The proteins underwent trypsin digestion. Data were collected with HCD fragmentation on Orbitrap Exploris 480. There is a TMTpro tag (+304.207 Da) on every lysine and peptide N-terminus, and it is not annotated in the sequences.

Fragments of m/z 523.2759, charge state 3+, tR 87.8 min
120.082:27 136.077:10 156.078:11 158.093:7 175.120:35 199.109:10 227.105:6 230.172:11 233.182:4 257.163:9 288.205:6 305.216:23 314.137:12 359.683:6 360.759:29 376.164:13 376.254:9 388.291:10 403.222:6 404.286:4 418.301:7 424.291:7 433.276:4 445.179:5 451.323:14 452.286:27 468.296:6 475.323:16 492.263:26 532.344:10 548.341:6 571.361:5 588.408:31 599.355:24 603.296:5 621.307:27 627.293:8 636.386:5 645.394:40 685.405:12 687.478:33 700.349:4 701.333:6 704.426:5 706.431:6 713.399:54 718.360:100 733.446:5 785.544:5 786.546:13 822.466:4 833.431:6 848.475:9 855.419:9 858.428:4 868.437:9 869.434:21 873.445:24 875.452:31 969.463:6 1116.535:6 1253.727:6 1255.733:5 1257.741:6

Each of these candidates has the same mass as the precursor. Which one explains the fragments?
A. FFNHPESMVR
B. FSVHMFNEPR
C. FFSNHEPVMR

Selected: A, FFNHPESMVR.

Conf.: secure, 99%
Assigned peaks: 120.082 [immonium F], 158.093 [y1-NH3], 175.120 [y1], 199.109 [internal PE-CO], 227.105 [internal PE], 257.163 [y2-NH3], 305.216 [whole tag], 314.137 [internal PES], 359.683 [y6 2+], 424.291 [a1], 445.179 [internal PESM], 452.286 [b1], 492.263 [y4], 571.361 [a2], 599.355 [b2], 603.296 [y5-H2O], 621.307 [y5], 685.405 [a3], 700.349 [y6-H2O], 701.333 [y6-NH3], 713.399 [b3], 718.360 [y6], 833.431 [b4-NH3], 855.419 [y7], 969.463 [y8], 1116.535 [y9]